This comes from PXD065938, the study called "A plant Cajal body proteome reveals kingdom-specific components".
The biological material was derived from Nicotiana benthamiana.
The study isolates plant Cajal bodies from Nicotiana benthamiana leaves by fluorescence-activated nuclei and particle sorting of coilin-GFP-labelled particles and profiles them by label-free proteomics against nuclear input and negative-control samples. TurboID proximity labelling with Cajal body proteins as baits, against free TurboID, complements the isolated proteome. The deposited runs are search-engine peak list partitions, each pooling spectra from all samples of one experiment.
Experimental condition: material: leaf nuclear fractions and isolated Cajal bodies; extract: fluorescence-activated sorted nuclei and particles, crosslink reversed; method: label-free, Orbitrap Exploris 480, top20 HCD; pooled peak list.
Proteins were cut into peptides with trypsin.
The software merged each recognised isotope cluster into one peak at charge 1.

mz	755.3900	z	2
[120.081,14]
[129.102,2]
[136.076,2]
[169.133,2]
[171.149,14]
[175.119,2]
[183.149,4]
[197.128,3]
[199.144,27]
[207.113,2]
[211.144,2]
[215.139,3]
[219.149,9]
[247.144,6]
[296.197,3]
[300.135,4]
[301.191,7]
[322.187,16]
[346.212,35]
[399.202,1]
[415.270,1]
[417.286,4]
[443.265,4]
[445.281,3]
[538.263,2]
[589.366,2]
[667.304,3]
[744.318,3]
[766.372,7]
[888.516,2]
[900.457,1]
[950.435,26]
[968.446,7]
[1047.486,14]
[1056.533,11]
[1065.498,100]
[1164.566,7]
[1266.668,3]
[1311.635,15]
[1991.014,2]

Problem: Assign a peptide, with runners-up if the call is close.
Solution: VVFVPW(+15.99)VETDFR - 90%

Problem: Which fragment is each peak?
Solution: 120.081 (imm. F), 169.133 (internal VP-CO), 171.149 (a2), 175.119 (y1), 197.128 (internal VP), 199.144 (b2), 219.149 (internal VF-CO), 247.144 (internal VF), 300.135 (internal PW(+15.99)), 322.187 (y2), 346.212 (b3), 399.202 (internal VPW(+15.99)), 417.286 (a4), 443.265 (internal VFVP), 445.281 (b4), 538.263 (y4), 667.304 (y5), 744.318 (internal PW(+15.99)VETD), 766.372 (y6), 950.435 (y7-H2O), 968.446 (y7), 1047.486 (y8-H2O), 1065.498 (y8), 1164.566 (y9), 1311.635 (y10)